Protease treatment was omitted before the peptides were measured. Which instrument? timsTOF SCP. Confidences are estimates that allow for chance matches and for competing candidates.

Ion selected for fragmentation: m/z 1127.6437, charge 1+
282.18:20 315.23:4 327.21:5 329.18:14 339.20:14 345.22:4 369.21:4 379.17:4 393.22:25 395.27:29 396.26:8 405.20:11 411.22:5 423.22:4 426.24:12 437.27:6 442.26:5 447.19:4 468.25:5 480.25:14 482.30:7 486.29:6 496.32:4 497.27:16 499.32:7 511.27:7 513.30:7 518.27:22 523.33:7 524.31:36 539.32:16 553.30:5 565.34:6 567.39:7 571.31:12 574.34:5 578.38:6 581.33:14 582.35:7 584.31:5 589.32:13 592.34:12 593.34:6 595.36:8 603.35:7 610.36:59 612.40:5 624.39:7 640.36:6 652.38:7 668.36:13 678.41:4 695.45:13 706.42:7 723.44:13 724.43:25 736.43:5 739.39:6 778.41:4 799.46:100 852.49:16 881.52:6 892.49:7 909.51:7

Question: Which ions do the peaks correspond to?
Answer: 282.18: internal PLA, 329.18: b3+, 339.20: internal LQP, 395.27: internal PLAL, 405.20: y4+, 426.24: b4+, 518.27: y5+, 524.31: internal PLALE, 539.32: b5+, 571.31: y6-H2O+, 581.33: internal PLALEG, 589.32: y6+, 592.34: b6-H2O+, 593.34: b6-NH3+, 610.36: b6+, 695.45: a7+, 706.42: b7-NH3+, 723.44: b7+, 799.46: y8+, 852.49: b8+, 881.52: a9+, 892.49: b9-NH3+, 909.51: b9+

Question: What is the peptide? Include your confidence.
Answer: SLQPLALEGSL
Reliability: 0.99
Other candidates: n/a

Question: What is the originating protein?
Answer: Insulin (INS, P01308), residues 76 to 86.

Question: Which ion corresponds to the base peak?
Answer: It is y8+ at m/z 799.46: the last 8 residues (PLALEGSL), charge 1+.